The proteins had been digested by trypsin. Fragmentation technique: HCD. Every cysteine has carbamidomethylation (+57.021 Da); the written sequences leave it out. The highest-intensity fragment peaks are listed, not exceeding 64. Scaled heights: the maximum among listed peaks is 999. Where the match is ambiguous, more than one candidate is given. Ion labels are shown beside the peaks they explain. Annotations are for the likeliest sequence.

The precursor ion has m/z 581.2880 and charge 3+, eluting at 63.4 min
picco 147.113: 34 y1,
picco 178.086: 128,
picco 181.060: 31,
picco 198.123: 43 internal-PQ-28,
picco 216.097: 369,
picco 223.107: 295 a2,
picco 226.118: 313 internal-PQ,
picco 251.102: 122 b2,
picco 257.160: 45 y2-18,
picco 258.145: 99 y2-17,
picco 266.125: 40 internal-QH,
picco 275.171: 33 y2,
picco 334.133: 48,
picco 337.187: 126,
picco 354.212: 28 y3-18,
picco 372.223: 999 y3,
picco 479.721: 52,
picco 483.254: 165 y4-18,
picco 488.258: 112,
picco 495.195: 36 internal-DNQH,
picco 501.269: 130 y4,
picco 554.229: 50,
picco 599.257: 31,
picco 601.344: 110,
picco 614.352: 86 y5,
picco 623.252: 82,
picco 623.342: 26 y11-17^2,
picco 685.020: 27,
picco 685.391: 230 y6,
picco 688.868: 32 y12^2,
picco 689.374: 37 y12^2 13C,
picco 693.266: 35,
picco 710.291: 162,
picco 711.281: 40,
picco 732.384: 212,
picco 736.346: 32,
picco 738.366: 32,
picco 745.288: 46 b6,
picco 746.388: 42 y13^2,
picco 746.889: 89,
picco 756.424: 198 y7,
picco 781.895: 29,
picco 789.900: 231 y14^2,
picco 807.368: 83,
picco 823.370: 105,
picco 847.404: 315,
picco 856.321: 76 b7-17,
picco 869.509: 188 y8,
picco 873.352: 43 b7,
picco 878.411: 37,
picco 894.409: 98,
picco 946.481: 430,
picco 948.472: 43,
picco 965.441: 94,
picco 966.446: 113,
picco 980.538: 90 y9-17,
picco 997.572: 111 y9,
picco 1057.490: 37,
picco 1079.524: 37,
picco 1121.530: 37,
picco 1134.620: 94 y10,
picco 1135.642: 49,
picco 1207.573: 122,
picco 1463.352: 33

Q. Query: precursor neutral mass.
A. With 1.00728 as the proton mass, (m/z − 1.00728) × 3 = 1740.842 Da.

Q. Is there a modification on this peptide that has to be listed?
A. No, nothing to report.

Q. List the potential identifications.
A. YSDNQHQLAALEPQK (near certain)

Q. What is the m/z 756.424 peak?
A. m/z: 756.424 | Ion: y7 | Description: the last 7 residues (AALEPQK), charge 1+